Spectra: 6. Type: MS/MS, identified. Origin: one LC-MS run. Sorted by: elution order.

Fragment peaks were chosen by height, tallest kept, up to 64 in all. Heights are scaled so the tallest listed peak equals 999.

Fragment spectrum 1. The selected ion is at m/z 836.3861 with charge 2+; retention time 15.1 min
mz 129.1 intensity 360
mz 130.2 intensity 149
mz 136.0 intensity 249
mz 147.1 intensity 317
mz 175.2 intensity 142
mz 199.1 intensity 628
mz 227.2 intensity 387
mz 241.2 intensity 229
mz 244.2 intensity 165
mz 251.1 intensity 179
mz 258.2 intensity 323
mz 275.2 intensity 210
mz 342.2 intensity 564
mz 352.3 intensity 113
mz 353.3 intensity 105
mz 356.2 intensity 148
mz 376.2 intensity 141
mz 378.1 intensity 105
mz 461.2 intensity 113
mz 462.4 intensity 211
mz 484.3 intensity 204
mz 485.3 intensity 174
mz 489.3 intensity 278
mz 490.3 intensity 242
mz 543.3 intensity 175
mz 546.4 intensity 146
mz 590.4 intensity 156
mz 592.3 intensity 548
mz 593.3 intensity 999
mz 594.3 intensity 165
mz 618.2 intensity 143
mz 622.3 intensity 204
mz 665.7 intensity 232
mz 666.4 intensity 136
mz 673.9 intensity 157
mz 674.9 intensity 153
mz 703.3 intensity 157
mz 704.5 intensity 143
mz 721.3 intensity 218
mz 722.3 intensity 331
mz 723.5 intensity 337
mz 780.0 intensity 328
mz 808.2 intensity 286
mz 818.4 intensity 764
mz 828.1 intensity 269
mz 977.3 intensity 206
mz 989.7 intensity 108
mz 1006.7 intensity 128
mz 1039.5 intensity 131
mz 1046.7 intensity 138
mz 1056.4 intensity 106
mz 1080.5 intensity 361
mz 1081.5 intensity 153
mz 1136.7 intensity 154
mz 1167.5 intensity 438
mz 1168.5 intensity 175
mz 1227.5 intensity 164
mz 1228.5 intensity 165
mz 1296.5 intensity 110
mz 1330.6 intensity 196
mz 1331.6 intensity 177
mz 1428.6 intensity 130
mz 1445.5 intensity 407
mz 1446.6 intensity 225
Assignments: 147.1 (y1 +K); 275.2 (y2 +Q); 376.2 (y3 +T); 977.3 (y8); 489.3 (y8++); 1080.5 (y9 +C); 1167.5 (y10 +S); 1330.6 (y11 +Y); 665.7 (y11++); 1445.5 (y12 +D); 723.5 (y12++); 780.0 (y13++ +L); 227.2 (b2 +IL); 342.2 (b3 +D); 592.3 (b5 +YS); 1296.5 (b11); 129.1 (y1-H2O); 258.2 (y2-NH3); 1428.6 (y12-NH3); 199.1 (a2); 136.0 (imm. Y); 1081.5 (y9 13C); 1168.5 (y10 13C); 1331.6 (y11 13C); 1446.6 (y12 13C)
Putative IDs:
* ILDYSCSQDRDTQK	probable, 90%
From protein: Ubiquitin carboxyl-terminal hydrolase 9X (USP9X, Q93008); Neutral mass: 1670.758 Da

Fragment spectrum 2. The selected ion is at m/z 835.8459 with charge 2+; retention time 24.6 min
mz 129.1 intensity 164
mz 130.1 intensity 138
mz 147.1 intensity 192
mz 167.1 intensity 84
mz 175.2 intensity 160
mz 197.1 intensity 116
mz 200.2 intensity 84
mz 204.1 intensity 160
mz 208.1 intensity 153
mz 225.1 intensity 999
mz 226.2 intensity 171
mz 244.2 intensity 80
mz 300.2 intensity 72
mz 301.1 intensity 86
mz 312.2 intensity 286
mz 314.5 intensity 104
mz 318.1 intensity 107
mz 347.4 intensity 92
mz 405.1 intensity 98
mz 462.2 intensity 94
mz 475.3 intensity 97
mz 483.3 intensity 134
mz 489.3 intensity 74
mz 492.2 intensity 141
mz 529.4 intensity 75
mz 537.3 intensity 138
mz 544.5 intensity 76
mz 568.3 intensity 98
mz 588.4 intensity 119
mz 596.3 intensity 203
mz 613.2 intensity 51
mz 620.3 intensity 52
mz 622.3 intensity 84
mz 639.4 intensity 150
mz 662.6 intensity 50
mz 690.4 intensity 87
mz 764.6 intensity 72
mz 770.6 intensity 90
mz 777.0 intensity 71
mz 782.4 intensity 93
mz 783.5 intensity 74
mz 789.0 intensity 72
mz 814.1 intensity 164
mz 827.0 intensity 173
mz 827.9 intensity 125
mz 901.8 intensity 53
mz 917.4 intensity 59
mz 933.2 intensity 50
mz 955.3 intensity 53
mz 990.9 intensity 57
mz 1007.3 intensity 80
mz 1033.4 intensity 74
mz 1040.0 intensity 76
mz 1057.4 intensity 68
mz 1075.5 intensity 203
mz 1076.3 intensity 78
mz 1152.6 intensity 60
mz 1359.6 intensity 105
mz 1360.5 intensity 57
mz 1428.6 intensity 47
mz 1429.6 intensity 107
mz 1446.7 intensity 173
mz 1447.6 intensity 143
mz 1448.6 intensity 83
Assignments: 147.1 (y1 +K); 204.1 (y2 +G); 318.1 (y3 +N); 405.1 (y4 +S); 492.2 (y5 +S); 639.4 (y6 +F); 1075.5 (y10); 1359.6 (y13 +GNI); 1446.7 (y14 +S); 225.1 (b2 +SH); 312.2 (b3 +S); 483.3 (b5 +GN); 596.3 (b6 +I); 917.4 (b9 +SCM); 129.1 (y1-H2O); 300.2 (y3-H2O); 301.1 (y3-NH3); 622.3 (y6-NH3); 1057.4 (y10-H2O); 529.4 (y10-H2O++); 1428.6 (y14-H2O); 1429.6 (y14-NH3); 208.1 (b2-NH3); 197.1 (a2); 568.3 (a6); 827.0 (prec-H2O++); 1360.5 (y13 13C); 1447.6 (y14 13C)
Putative IDs:
* SHSGNISCMDFSSNGK	probable, 90%
From protein: Transducin beta-like protein 2 (TBL2, Q9Y4P3); Neutral mass: 1669.677 Da

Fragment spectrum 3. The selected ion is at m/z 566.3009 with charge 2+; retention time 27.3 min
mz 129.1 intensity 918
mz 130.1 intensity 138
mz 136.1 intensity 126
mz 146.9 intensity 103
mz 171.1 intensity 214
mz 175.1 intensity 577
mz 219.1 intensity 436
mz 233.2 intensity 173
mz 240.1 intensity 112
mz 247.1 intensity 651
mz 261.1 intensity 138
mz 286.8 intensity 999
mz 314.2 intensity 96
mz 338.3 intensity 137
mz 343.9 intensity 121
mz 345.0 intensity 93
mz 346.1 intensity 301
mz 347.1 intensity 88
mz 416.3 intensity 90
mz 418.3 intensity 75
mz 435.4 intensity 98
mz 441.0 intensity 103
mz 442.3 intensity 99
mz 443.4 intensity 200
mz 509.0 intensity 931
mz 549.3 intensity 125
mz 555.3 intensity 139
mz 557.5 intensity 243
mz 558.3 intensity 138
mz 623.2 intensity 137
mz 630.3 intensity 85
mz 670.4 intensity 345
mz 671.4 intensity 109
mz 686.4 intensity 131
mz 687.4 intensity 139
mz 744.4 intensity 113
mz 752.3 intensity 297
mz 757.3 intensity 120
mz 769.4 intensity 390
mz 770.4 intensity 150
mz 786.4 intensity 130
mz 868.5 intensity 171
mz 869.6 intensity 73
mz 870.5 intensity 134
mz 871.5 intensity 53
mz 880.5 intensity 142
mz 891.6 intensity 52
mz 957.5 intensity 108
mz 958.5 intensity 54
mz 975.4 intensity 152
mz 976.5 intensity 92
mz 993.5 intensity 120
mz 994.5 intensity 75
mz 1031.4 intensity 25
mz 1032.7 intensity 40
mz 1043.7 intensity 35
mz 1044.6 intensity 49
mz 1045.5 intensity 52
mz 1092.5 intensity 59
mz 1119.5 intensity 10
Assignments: 146.9 (y1 +K); 261.1 (y2 +N); 630.3 (y6); 786.4 (y7 +R); 233.2 (b2 +EC); 346.1 (b3 +I); 686.4 (b6 +RAL); 129.1 (y1-H2O); 769.4 (y7-NH3); 555.3 (b5-H2O); 557.5 (prec-H2O++); 770.4 (y7-NH3 13C)
Putative IDs:
* ECIRALGQNK	probable, 90%
From protein: Kinesin-like protein KIF2C (KIF2C, Q99661); Neutral mass: 1130.587 Da

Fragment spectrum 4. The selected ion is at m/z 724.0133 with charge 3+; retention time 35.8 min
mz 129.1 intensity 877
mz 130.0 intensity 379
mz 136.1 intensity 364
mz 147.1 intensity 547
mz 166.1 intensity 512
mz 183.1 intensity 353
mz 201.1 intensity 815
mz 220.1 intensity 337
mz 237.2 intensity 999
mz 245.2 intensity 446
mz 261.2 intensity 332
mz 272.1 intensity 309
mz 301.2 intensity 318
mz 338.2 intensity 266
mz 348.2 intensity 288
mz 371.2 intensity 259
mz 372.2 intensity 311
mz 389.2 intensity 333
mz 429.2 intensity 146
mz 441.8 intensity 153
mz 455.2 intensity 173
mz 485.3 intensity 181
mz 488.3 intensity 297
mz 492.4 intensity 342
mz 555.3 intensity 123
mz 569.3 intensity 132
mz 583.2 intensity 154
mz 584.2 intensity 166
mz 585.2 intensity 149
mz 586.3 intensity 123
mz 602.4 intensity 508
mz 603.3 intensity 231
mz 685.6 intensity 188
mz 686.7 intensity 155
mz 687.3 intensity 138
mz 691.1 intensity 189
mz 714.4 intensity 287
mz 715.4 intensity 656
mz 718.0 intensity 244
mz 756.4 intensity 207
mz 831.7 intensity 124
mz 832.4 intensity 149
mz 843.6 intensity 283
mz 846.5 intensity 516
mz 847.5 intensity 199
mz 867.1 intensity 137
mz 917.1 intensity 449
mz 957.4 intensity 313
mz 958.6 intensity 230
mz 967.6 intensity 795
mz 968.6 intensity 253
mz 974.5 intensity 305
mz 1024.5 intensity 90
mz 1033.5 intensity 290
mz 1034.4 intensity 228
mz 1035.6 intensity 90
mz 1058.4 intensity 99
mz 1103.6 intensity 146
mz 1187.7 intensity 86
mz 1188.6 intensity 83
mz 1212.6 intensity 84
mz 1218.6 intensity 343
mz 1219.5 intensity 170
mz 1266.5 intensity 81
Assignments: 147.1 (y1 +K); 555.3 (y5); 843.6 (y15++); 917.1 (y16++ +F); 967.6 (y17++ +T); 691.1 (y18+++ +H); 237.2 (b2 +VH); 338.2 (b3 +T); 485.3 (b4 +F); 584.2 (b5 +V); 129.1 (y1-H2O); 718.0 (prec-H2O+++); 136.1 (imm. Y)
Putative IDs:
* VHTFVVDCSNREDIYSSAK	probable, 90%
From protein: Estradiol 17-beta-dehydrogenase 11 (HSD17B11, Q8NBQ5); Neutral mass: 2169.018 Da

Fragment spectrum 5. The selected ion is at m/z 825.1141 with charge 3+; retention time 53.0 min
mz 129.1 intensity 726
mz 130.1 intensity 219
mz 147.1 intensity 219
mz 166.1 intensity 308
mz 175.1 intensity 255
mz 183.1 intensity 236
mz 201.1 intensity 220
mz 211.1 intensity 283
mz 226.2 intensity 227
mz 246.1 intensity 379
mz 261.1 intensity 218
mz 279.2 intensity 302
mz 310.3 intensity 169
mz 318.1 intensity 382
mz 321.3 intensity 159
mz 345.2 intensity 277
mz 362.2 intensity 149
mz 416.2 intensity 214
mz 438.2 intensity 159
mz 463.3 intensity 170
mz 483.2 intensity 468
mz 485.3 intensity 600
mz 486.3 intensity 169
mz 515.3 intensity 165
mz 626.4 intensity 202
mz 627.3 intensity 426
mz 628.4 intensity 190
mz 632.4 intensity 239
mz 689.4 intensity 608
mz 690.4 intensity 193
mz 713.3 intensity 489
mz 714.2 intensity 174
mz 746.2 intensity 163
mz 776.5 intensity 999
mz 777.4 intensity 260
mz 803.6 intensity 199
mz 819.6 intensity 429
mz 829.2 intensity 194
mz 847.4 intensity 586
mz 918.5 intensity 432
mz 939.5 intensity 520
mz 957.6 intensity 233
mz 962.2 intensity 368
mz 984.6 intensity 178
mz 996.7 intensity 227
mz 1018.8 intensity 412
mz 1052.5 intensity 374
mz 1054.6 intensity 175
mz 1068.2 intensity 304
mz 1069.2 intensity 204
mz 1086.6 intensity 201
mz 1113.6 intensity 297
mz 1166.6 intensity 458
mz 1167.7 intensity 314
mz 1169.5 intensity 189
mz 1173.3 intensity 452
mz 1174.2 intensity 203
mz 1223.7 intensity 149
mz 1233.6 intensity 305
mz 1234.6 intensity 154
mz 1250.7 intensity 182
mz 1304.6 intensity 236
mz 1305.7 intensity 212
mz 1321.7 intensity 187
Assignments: 147.1 (y1 +K); 627.3 (y5); 984.6 (y8 +EID); 1113.6 (y9 +E); 1250.7 (y10 +H); 1321.7 (y11 +A); 962.2 (y17++); 1018.8 (y18++ +L); 1068.2 (y19++ +V); 1173.3 (y21++ +PL); 226.2 (b2 +KP); 438.2 (b4 +LV); 939.5 (b9); 1223.7 (b12 +NVA); 129.1 (y1-H2O); 321.3 (b3-H2O); 628.4 (y5 13C)
Putative IDs:
* KPLVLCGDLNVAHEEIDLRNPK	probable, 90%
From protein: DNA repair nuclease/redox regulator APEX1 (APEX1, P27695); Neutral mass: 2472.320 Da

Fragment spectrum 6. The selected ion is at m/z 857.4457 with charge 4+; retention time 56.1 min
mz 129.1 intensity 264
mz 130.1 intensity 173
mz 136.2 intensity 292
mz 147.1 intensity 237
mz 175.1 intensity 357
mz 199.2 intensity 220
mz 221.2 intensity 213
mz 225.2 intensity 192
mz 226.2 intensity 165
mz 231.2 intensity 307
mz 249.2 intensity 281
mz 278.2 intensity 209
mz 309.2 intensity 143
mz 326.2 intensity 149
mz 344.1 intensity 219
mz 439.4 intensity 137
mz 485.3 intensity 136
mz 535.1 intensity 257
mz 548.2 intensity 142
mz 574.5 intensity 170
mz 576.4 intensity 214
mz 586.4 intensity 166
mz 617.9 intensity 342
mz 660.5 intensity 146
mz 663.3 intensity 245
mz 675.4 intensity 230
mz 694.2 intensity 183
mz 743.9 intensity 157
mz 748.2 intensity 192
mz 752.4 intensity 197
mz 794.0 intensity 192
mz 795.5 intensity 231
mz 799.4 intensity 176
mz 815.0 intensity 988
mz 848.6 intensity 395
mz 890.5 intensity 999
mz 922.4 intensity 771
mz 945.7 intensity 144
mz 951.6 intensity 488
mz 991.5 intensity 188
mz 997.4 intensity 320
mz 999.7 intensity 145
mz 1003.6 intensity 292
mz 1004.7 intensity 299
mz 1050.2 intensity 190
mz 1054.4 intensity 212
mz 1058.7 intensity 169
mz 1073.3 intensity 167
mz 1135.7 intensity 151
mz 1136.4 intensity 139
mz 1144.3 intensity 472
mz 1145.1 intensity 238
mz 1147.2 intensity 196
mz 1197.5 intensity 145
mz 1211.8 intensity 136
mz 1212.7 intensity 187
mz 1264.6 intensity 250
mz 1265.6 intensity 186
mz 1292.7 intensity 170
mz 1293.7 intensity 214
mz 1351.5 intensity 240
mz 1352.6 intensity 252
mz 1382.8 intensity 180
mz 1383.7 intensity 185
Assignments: 175.1 (y1 +R); 574.5 (y5); 675.4 (y6 +T); 890.5 (y8 +SQ); 1003.6 (y9 +L); 1197.5 (y11 +GH); 617.9 (y17+++); 694.2 (y19+++ +ND); 1382.8 (y25++); 922.4 (y25+++); 326.2 (b4); 439.4 (b5 +L); 576.4 (b6 +H); 663.3 (b7 +S); 1144.3 (b22++); 1212.7 (b23++ +H); 485.3 (y4-H2O); 1292.7 (y12-H2O); 1293.7 (y12-NH3); 1050.2 (b20-H2O++); 951.6 (y26+++ or b27+++)
Putative IDs:
* GNPGLHSPMLDLDNDTRPSVLGHLSQTASLKR	probable, 90%
Cleavages seen: 13 of 31; From protein: Exocyst complex component 2 (EXOC2, Q96KP1); Neutral mass: 3425.754 Da

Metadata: Source species: Homo sapiens. The sample: strain: HEK; material: cell lysate; extract: GFP-Trap immunoprecipitation, on-bead trypsin/LysC digest; time: 2 days after transfection. The peptides result from digestion with trypsin. Run on Orbitrap Fusion, fragmented with HCD. Low-resolution MS/MS; allow 0.5 m/z on fragment masses.